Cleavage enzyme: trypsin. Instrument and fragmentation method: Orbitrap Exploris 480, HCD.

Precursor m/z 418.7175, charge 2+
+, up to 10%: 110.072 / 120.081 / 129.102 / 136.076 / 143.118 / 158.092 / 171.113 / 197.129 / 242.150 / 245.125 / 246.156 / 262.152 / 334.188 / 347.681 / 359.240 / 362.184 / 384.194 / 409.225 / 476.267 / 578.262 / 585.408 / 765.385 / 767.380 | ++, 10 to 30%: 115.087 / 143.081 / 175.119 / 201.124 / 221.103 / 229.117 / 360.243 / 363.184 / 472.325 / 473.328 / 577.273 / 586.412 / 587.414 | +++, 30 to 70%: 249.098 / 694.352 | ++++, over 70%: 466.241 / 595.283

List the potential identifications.
AAVEGFSR
Conf.: high
Alternatives: none in contention

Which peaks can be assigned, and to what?
115.087,a2
120.081,imm(F)
143.081,b2
143.118,int(AV-CO)
158.092,y1-NH3
171.113,int(AV)
175.119,y1
201.124,int(VE-CO)
229.117,int(VE)
242.150,b3
245.125,y2-NH3
262.152,y2
347.681,y6^2+
466.241,y4
577.273,y5-H2O
578.262,y5-NH3
595.283,y5
694.352,y6
765.385,y7